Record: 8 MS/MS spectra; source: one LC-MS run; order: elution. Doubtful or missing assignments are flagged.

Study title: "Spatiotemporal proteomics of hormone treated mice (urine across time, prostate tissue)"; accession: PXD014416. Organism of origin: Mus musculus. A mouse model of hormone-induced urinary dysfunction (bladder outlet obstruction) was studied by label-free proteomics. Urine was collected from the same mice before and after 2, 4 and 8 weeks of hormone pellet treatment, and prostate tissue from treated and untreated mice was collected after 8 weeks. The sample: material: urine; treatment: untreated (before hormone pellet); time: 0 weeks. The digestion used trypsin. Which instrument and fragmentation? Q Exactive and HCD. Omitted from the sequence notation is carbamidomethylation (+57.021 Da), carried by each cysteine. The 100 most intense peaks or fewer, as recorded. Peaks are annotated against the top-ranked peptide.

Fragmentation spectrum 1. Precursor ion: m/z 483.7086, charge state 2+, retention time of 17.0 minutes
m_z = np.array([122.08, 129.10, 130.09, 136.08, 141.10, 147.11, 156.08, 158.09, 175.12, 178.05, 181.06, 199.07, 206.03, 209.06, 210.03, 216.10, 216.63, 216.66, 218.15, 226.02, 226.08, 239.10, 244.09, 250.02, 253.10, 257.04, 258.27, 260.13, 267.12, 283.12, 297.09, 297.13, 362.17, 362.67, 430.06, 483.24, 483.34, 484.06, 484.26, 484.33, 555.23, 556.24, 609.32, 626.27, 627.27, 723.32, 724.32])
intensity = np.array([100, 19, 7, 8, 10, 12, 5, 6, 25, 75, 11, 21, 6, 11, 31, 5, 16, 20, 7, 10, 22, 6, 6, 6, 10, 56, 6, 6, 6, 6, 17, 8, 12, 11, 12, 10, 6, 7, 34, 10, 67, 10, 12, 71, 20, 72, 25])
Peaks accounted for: y1 +R (175.12), y4 +GCY (555.23), y5 +A (626.27), y6 +P (723.32), y6++ (362.17), b2 +EN (244.09), y1-NH3 (158.09), b2-H2O (226.08), a2 (216.10), Imm-Y (136.08), y6++ iso1 (362.67), y4 iso1 (556.24), y5 iso1 (627.27), y6 iso1 (724.32)
First choice: ENPAGCYR
Confidence: leaning, 80%
Observed mass: 965.403 Da

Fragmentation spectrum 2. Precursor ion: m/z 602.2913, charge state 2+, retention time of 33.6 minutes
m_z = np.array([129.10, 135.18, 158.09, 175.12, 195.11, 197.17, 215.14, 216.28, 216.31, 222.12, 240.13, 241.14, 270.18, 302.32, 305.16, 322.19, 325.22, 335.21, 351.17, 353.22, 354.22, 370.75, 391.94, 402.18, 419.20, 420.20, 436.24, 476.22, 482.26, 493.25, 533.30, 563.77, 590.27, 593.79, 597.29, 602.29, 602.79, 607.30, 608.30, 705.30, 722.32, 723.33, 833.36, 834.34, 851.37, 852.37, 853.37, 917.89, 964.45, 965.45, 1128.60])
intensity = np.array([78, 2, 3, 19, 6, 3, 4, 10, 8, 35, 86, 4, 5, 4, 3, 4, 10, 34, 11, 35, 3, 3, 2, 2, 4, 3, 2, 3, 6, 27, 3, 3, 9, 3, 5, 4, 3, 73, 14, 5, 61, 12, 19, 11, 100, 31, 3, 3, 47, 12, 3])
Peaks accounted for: -
First choice: not identified
Observed mass: 1202.568 Da

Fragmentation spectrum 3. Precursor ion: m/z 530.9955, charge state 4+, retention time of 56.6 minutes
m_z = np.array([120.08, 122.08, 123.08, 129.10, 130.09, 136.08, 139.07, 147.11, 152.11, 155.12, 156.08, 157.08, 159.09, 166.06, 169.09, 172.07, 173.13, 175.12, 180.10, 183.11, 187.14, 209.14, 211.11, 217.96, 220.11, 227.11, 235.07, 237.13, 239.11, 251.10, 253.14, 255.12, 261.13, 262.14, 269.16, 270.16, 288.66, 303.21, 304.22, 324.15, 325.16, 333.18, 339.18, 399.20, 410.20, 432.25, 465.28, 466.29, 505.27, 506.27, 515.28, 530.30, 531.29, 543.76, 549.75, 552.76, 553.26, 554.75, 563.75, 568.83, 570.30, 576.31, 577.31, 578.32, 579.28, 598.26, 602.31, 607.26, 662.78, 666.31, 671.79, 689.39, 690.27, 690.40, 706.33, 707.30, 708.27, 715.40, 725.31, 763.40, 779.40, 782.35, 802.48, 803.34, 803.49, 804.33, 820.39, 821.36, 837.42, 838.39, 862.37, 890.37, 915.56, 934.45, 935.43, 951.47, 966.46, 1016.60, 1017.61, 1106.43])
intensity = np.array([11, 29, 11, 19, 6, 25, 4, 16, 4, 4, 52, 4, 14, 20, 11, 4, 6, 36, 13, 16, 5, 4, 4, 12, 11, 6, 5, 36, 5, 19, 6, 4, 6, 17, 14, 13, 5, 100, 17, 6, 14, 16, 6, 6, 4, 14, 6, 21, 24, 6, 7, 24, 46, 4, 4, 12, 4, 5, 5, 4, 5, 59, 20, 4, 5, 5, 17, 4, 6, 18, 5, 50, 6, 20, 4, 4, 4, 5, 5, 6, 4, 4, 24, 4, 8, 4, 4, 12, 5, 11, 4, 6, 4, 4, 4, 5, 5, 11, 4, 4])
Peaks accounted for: y1 +K (147.11), y2 +D (262.14), y3 +A (333.18), y4 +V (432.25), y5 +M(+15.99) (579.28), y6 +S (666.31), y7 +L (779.40), y12++ (707.30), b2 +VH (237.13), b7 (837.42), b8 +E (966.46), b9++ +C (563.75), b10++ +S (607.26), b11++ +E (671.79), y1-H2O (129.10), y1-NH3 (130.09), y5-CH4SO (515.28), y6-CH4SO (602.31), y7-CH4SO (715.40), b7-NH3 (820.39), b7-H2O++ (410.20), b9-H2O++ (554.75), b10-H2O++ (598.26), b11-H2O++ (662.78), a2 (209.14)
First choice: VHTVRDEECSELSM(+15.99)VADK
Confidence: confident, 99%
Calculated monoisotopic mass: 2119.9514 Da | Observed mass: 2119.953 Da

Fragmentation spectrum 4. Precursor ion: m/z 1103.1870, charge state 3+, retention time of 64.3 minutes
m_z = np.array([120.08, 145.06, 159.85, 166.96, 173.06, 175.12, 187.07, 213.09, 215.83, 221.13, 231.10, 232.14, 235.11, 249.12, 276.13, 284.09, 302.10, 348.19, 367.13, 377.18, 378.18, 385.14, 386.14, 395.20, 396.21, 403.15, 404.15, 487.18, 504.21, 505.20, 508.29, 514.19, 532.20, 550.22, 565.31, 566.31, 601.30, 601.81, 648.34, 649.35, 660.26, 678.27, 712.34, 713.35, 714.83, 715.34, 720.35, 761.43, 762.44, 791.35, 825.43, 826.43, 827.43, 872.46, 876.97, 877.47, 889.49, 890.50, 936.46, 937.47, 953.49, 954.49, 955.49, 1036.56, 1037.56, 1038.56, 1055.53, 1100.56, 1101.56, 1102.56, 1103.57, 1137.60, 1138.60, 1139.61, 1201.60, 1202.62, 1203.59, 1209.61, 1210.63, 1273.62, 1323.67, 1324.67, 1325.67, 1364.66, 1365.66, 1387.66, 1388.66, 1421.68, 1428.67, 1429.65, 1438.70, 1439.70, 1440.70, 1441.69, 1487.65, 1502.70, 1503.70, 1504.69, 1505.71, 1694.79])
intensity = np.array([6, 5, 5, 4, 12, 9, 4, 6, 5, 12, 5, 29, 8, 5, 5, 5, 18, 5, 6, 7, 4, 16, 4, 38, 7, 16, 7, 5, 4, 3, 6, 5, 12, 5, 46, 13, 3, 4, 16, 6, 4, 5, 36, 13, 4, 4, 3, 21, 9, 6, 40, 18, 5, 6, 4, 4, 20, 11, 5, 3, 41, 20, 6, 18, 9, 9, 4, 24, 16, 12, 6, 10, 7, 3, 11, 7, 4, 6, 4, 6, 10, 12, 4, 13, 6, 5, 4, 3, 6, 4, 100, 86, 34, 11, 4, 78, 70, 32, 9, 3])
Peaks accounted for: y1 +R (175.12), y2 +G (232.14), y3 +Y (395.20), y4 +L (508.29), y5 +G (565.31), y6 +M(+15.99) (712.34), y7 +L (825.43), y8 +Q (953.49), y9 +F (1100.56), y10 +T (1201.60), y12 +GE (1387.66), y13 +D (1502.70), y3-NH3 (378.18), y6-CH4SO (648.34), y7-CH4SO (761.43), y8-CH4SO (889.49), y8-NH3 (936.46), y9-CH4SO (1036.56), y10-CH4SO (1137.60), y12-CH4SO (1323.67), y13-CH4SO (1438.70), int DG-CO (145.06), int DG (173.06), int GE (187.07), int ET-H2O (213.09), int TF-CO (221.13), int ET (231.10), int TF (249.12), int FQ (276.13), int DGE-H2O (284.09), int DGE (302.10), int TFQ (377.18), int DGET (403.15), Imm-F (120.08), y3 iso1 (396.21), int DGET iso1 (404.15), y5 iso1 (566.31), y6-CH4SO iso1 (649.35), y6 iso1 (713.35), y7-CH4SO iso1 (762.44), y7 iso1 (826.43), y8-CH4SO iso1 (890.50), y8-NH3 iso1 (937.47), y8 iso1 (954.49), y8 iso2 (955.49), y9-CH4SO iso1 (1037.56), y9-CH4SO iso2 (1038.56), y9 iso1 (1101.56), y9 iso2 (1102.56), y9 iso3 (1103.57), y10-CH4SO iso1 (1138.60), y10-CH4SO iso2 (1139.61), y12-CH4SO iso1 (1324.67), y12-CH4SO iso2 (1325.67), y12 iso1 (1388.66), y13-CH4SO iso1 (1439.70), y13-CH4SO iso2 (1440.70), y13-CH4SO iso3 (1441.69), y13 iso1 (1503.70), y13 iso2 (1504.69), y13 iso3 (1505.71)
First choice: TDYDNFLMAHLINEKDGETFQLM(+15.99)GLYGR
Confidence: fairly confident, 90%
Calculated monoisotopic mass: 3306.5325 Da | Observed mass: 3306.539 Da

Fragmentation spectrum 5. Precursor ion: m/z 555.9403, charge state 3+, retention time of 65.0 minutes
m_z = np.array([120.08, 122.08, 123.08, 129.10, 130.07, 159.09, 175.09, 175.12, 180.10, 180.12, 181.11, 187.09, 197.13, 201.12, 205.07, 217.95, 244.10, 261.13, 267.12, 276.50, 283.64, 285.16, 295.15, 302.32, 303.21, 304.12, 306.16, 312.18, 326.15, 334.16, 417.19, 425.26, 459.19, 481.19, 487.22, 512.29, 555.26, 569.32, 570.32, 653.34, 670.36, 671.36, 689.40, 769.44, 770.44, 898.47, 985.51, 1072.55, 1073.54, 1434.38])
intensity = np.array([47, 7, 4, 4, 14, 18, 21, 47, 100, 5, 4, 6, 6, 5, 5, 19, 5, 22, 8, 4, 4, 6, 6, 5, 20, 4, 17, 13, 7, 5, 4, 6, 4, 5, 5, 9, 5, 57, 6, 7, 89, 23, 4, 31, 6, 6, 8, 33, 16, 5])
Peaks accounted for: y1 +R (175.12), y2 +H (312.18), y3 +L (425.26), y4 +S (512.29), y5 +G (569.32), y5++ (285.16), y6 +T (670.36), y7 +V (769.44), y8 +E (898.47), y9 +S (985.51), y10 +S (1072.55), b2 +LM(+15.99) (261.13), y2-NH3 (295.15), y6-NH3 (653.34), b2-CH4SO (197.13), int VT (201.12), int FW-CO (306.16), int FW (334.16), int M(+15.99)FW (481.19), Imm-F (120.08), Imm-W (159.09), y5 iso1 (570.32), y6 iso1 (671.36), y7 iso1 (770.44)
First choice: LM(+15.99)FWSSEVTGSLHR
Confidence: confident, 99%
Calculated monoisotopic mass: 1664.7981 Da | Observed mass: 1664.799 Da

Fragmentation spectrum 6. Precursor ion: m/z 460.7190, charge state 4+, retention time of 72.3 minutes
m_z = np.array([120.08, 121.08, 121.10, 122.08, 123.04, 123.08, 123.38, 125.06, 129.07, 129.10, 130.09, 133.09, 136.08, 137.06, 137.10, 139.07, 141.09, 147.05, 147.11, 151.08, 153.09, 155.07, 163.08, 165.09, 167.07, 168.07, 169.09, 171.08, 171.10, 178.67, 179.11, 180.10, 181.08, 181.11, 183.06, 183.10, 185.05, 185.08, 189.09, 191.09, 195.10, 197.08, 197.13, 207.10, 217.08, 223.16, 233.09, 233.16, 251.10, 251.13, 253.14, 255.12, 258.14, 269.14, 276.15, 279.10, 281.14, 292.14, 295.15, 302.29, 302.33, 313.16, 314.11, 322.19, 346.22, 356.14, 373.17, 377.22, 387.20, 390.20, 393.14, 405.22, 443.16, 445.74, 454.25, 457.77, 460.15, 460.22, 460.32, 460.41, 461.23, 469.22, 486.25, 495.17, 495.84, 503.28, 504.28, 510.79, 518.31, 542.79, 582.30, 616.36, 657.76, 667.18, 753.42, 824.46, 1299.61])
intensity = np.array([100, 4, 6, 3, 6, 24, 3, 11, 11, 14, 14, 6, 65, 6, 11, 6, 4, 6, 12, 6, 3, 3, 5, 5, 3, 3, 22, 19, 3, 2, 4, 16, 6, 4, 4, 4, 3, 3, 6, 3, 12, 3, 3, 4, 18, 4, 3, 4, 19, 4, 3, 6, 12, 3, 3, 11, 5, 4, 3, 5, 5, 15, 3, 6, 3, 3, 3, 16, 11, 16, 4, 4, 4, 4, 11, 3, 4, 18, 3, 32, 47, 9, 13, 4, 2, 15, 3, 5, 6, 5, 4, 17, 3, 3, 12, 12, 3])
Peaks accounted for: y1 +K (147.11), y2 +E (276.15), y3 +N (390.20), y4 +I (503.28), y5 +L (616.36), y6 +H (753.42), y6++ (377.22), y7 +A (824.46), y8++ +M(+15.99) (486.25), y9++ +L (542.79), b2 +TD (217.08), b4 +YD (495.17), y1-H2O (129.10), y1-NH3 (130.09), y2-H2O (258.14), y3-NH3 (373.17), y8-CH4SO++ (454.25), y9-CH4SO++ (510.79), a2 (189.09), int DY-CO (251.10), int DY (279.10), int AHL (322.19), int M(+15.99)AH (356.14), int YDN (393.14), int LM(+15.99)AH (469.22), Imm-F (120.08), Imm-Y (136.08), Imm-F iso1 (121.08), y4 iso1 (504.28)
First choice: TDYDNFLM(+15.99)AHLINEK
Confidence: confident, 99%
Calculated monoisotopic mass: 1838.8509 Da | Observed mass: 1838.847 Da

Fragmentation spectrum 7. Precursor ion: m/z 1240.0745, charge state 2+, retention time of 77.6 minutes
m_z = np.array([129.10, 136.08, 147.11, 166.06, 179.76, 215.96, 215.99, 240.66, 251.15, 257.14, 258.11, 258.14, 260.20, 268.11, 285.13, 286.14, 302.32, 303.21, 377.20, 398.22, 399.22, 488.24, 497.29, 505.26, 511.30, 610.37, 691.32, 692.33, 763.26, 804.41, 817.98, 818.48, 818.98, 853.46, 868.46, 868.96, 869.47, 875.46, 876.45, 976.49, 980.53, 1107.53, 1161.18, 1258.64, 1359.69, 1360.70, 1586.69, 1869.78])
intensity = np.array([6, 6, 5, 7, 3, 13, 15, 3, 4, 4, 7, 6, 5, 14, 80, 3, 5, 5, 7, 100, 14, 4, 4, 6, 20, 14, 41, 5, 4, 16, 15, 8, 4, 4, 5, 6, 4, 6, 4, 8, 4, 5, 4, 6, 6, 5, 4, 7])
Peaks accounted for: y1 +K (147.11), y3 +TE (377.20), y4 +Q (505.26), y6 +GE (691.32), y7 +I (804.41), y8 +A (875.46), y9 +T (976.49), y10 +M (1107.53), y16 (1869.78), b2 +FH (285.13), b3 +L (398.22), b4 +I (511.30), b5 +V (610.37), b7 +NE (853.46), y1-H2O (129.10), y2-H2O (258.14), y4-NH3 (488.24), b13-H2O (1586.69), a2 (257.14), int HL (251.15), int EQ (258.11), b2 iso1 (286.14), b3 iso1 (399.22), y6 iso1 (692.33)
First choice: FHLIVNEECTEMTAIGEQTEK
Confidence: confident, 99%
Calculated monoisotopic mass: 2478.1407 Da | Observed mass: 2478.134 Da

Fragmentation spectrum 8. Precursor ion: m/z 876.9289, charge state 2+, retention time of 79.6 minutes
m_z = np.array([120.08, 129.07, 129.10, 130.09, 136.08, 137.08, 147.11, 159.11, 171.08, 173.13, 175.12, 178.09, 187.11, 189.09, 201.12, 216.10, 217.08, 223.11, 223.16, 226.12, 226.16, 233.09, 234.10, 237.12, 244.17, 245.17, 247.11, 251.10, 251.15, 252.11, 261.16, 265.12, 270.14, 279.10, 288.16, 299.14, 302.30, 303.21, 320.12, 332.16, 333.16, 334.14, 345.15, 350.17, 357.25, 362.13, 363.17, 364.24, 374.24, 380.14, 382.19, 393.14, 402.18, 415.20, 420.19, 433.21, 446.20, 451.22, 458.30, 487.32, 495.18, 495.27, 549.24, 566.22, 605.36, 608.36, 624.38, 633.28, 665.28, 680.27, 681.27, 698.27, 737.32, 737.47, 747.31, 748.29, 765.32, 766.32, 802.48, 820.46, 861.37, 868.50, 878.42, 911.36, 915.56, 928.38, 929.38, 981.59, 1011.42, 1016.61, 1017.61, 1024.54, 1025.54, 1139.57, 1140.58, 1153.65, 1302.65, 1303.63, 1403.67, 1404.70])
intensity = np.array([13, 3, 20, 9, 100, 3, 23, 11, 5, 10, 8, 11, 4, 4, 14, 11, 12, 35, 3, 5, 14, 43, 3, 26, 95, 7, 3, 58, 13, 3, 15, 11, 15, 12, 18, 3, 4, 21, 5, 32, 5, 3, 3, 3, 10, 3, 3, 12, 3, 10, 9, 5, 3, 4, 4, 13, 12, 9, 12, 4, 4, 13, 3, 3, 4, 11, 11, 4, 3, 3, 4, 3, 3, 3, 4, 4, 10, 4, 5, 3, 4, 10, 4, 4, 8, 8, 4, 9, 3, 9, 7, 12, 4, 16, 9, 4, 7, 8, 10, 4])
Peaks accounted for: y1 +K (147.11), y2 +P (244.17), y3 +I (357.25), y4 +T (458.30), y5 +F (605.36), y7 +NT (820.46), y9 +GF (1024.54), y10 +D (1139.57), y11 +Y (1302.65), y12 +T (1403.67), b2 +YS (251.10), b3 +V (350.17), b4 +T (451.22), y1-H2O (129.10), y1-NH3 (130.09), y2-H2O (226.16), b2-H2O (233.09), b3-H2O (332.16), b4-H2O (433.21), a2 (223.11), int SV-CO (159.11), int VT-CO (173.13), int SV (187.11), int VT (201.12), int NT (216.10), int TY-CO (237.12), int TY-H2O (247.11), int TY (265.12), int SVT-H2O (270.14), int YD (279.10), int SVT (288.16), int DGF (320.12), int FNT-H2O (345.15), int TYD-H2O (362.13), int FNT (363.17), int TYD (380.14), int GFNT (420.19), Imm-F (120.08), Imm-Y (136.08), Imm-Y iso1 (137.08), b2-H2O iso1 (234.10), y2 iso1 (245.17), b2 iso1 (252.11), b3-H2O iso1 (333.16), y9 iso1 (1025.54)
First choice: YSVTYDGFNTFTIPK
Confidence: confident, 99%
Calculated monoisotopic mass: 1751.8407 Da | Observed mass: 1751.843 Da